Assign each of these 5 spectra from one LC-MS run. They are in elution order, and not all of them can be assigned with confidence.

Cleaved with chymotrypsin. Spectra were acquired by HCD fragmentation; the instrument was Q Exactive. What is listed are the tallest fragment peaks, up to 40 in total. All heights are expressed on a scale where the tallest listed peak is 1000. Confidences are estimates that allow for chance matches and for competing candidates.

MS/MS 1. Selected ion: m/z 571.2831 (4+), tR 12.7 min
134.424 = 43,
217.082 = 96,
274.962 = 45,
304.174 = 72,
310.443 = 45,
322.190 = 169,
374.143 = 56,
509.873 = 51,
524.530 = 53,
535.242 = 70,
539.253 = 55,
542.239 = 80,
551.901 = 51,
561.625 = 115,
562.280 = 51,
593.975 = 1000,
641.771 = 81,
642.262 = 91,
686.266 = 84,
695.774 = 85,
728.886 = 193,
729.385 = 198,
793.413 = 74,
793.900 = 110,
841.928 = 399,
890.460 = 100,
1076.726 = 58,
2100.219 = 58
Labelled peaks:
m/z 728.886: y_13(2+)
m/z 793.413: y_14(2+) +E
m/z 841.928: y_15(2+) +P
m/z 561.625: y_15(3+)
m/z 890.460: y_16(2+) +P
m/z 593.975: y_16(3+)
m/z 217.082: b_2 +TD
m/z 729.385: y_13(2+)+i
Potential peptides:
1) TDATNPPEGPQDRSSQQKGRL, probability 90%
Modifications: none | Intensity explained: 61% | Backbone bonds with an ion: 5 of 20

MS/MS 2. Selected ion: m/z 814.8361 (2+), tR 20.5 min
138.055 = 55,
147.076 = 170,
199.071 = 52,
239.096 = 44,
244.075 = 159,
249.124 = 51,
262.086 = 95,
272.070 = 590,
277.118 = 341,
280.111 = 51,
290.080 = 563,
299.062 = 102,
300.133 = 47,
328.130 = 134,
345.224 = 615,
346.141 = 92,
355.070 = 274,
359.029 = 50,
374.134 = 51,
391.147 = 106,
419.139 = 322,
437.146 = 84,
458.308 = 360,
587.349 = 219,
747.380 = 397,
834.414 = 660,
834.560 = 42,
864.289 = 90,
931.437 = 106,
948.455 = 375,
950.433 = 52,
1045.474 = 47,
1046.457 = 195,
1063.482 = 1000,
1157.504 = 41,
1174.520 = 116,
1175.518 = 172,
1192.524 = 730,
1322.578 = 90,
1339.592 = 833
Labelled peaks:
m/z 345.224: y_3 +RGL
m/z 458.308: y_4 +I
m/z 587.349: y_5 +E
m/z 747.380: y_6 +C[Carbamidomethyl]
m/z 834.414: y_7 +S
m/z 948.455: y_8 +N
m/z 1063.482: y_9 +N[Deamidated]
m/z 1192.524: y_10 +E
m/z 1339.592: y_11 +F
m/z 290.080: b_2 +EC[Carbamidomethyl]
m/z 437.146: b_3 +F
m/z 931.437: y_8-NH3
m/z 1045.474: y_9-H2O
m/z 1046.457: y_9-NH3
m/z 1174.520: y_10-H2O
m/z 272.070: b_2-H2O
m/z 419.139: b_3-H2O
m/z 864.289: b_7-H2O
m/z 262.086: a_2
m/z 249.124: int. FE-CO
m/z 277.118: int. FE
Potential peptides:
1) EC[Carbamidomethyl]FEN[Deamidated]NSC[Carbamidomethyl]EIRGL, probability 98%
Modifications: carbamidomethylation on C2, deamidation on N5 and carbamidomethylation on C8 | Intensity explained: 81% | Backbone bonds with an ion: 9 of 12

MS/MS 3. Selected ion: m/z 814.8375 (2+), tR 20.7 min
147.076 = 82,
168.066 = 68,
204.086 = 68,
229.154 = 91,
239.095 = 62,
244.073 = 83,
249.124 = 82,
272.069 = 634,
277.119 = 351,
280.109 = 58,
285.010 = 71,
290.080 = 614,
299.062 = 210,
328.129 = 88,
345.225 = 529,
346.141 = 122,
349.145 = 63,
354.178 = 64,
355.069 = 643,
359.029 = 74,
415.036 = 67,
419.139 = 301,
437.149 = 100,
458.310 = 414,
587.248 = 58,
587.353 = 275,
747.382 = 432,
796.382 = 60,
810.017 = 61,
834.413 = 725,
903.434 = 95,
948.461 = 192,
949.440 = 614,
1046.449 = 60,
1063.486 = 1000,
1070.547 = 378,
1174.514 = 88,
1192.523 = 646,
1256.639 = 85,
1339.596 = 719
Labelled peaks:
m/z 345.225: y_3 +RGL
m/z 458.310: y_4 +I
m/z 587.353: y_5 +E
m/z 747.382: y_6 +C[Carbamidomethyl]
m/z 834.413: y_7 +S
m/z 948.461: y_8 +N
m/z 1063.486: y_9 +N[Deamidated]
m/z 1192.523: y_10 +E
m/z 1339.596: y_11 +F
m/z 290.080: b_2 +EC[Carbamidomethyl]
m/z 437.149: b_3 +F
m/z 1046.449: y_9-NH3
m/z 1174.514: y_10-H2O
m/z 272.069: b_2-H2O
m/z 419.139: b_3-H2O
m/z 249.124: int. FE-CO
m/z 277.119: int. FE
Potential peptides:
1) EC[Carbamidomethyl]FEN[Deamidated]NSC[Carbamidomethyl]EIRGL, probability 50%
2) EC[Carbamidomethyl]FENN[Deamidated]SC[Carbamidomethyl]EIRGL, probability 45%
The site of the modification is ambiguous.

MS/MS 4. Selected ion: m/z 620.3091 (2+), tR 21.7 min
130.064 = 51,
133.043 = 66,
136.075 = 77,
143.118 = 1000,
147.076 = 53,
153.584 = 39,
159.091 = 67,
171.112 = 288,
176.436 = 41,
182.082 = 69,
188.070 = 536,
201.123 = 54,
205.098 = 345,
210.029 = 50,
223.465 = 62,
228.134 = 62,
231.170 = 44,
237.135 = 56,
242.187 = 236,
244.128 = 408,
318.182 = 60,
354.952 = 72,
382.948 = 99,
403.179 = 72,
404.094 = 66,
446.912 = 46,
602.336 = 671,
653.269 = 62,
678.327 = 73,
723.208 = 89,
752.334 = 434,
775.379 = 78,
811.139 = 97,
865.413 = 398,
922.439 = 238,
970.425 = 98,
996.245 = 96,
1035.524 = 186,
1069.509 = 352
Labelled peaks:
m/z 205.098: y_1 +W
m/z 318.182: y_2 +L
m/z 1069.509: y_10
m/z 171.112: b_2 +GI
m/z 228.134: b_3 +G
m/z 922.439: b_10
m/z 1035.524: b_11 +L
m/z 143.118: a_2
m/z 159.091: imm(W)
Potential peptides:
1) GIGGDGTQHVLW, probability 90%
Modifications: none | Intensity explained: 38% | Backbone bonds with an ion: 4 of 11

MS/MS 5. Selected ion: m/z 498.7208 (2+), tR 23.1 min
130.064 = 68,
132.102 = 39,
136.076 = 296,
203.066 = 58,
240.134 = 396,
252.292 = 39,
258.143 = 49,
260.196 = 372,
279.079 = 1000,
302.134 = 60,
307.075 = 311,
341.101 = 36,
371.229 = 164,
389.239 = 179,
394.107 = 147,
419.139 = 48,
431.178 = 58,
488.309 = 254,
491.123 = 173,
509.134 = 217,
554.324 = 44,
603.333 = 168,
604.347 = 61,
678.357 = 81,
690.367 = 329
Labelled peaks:
m/z 132.102: y_1 +L
m/z 260.196: y_2 +K
m/z 389.239: y_3 +E
m/z 488.309: y_4 +V
m/z 603.333: y_5 +D
m/z 690.367: y_6 +S
m/z 307.075: b_2 +C[Pyro-carbamidomethyl]Y
m/z 394.107: b_3 +S
m/z 509.134: b_4 +D
m/z 371.229: y_3-H2O
m/z 491.123: b_4-H2O
m/z 279.079: a_2
m/z 203.066: int. SD
m/z 240.134: int. EK-H2O
m/z 258.143: int. EK
m/z 302.134: int. SDV
m/z 431.178: int. SDVE
m/z 136.076: imm(Y)
Potential peptides:
1) C[Pyro-carbamidomethyl]YSDVEKL, probability 75%
2) something unlisted, probability 25%